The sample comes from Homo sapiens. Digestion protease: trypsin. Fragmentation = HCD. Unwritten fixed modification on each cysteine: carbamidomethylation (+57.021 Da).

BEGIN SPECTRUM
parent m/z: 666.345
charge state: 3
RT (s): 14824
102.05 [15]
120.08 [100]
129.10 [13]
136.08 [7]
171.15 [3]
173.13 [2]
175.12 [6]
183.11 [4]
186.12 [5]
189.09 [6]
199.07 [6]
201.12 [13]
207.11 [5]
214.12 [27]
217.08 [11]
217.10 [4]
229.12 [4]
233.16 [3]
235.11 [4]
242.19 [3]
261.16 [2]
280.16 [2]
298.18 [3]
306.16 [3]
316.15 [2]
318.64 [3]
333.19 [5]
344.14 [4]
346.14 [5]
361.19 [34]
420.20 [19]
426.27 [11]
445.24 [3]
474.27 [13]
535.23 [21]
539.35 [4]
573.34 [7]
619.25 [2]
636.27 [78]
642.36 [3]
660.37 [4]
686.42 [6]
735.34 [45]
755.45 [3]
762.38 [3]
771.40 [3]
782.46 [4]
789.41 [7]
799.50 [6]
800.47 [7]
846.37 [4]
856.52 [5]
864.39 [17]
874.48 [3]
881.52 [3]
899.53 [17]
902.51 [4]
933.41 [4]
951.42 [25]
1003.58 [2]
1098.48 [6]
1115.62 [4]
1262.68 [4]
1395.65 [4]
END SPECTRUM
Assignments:
| m/z | ion |
|---|---|
| 175.12 | y1 |
| 306.16 | y2 |
| 420.20 | y3 |
| 535.23 | y4 |
| 636.27 | y5 |
| 318.64 | y5++ |
| 735.34 | y6 |
| 864.39 | y7 |
| 951.42 | y8 |
| 1098.48 | y9 |
| 1395.65 | y12 |
| 762.38 | y13++ |
| 214.12 | b2 |
| 361.19 | b3 |
| 474.27 | b4 |
| 800.47 | b7 |
| 899.53 | b8 |
| 1262.68 | b11 |
| 789.41 | b14++ |
| 619.25 | y5-NH3 |
| 846.37 | y7-H2O |
| 933.41 | y8-H2O |
| 782.46 | b7-H2O |
| 881.52 | b8-H2O |
| 1115.62 | b10-H2O |
| 186.12 | a2 |
| 333.19 | a3 |
| 173.13 | TV-CO internal |
| 183.11 | TV-H2O internal |
| 189.09 | SE-CO internal |
| 199.07 | SE-H2O internal |
| 201.12 | TV internal |
| 207.11 | FS-CO internal |
| 217.08 | SE internal |
| 229.12 | EV internal |
| 233.16 | LF-CO internal |
| 235.11 | FS internal |
| 242.19 | IK internal |
| 261.16 | LF internal |
| 280.16 | PTV-H2O internal |
| 298.18 | PTV internal |
| 316.15 | SEV internal |
| 426.27 | KPTV internal |
| 445.24 | PTVF internal |
| 102.05 | Imm-E |
| 120.08 | Imm-F |
Best match: [Carbamyl]-GLFIKPTVFSEVTDNMR
Assignment confidence: secure, 99%
Alternative assignments: none in contention
Monoisotopic mass: 1996.0088 Da
Intensity explained: 87%
Bond coverage: 14 of 16
Taxon: Homo sapiens
Precursor neutral mass: 1996.013 Da